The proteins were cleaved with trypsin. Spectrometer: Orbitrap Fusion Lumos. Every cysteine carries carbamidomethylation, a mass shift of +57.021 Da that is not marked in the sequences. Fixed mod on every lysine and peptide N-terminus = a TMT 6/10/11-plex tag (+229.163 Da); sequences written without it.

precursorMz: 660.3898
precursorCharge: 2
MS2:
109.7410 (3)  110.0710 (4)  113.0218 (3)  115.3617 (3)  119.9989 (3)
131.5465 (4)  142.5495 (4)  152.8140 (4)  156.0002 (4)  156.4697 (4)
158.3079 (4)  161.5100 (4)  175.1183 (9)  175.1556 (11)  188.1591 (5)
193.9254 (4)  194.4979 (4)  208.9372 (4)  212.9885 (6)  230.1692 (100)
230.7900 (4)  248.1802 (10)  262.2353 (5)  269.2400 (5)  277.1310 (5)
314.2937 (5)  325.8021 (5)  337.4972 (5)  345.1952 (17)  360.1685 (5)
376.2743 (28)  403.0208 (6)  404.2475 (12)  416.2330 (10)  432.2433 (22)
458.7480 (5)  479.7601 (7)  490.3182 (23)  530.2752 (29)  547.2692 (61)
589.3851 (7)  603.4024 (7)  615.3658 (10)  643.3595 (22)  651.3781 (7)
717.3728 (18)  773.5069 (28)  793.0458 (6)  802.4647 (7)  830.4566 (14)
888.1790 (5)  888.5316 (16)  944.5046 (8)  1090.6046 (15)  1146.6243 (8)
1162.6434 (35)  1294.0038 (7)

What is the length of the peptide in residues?
It has 7 residues.

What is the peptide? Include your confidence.
W(ox)DLGLNK
Conf.: fairly high

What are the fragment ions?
{"230.1692": "intact tag", "547.2692": "b2", "773.5069": "y5", "376.2743": "y1", "490.3182": "y2", "432.2433": "b1", "717.3728": "b4", "888.5316": "y6", "830.4566": "b5", "404.2475": "a1", "944.5046": "b6", "651.3781": "prec-H2O^2", "802.4647": "a5", "603.4024": "y3"}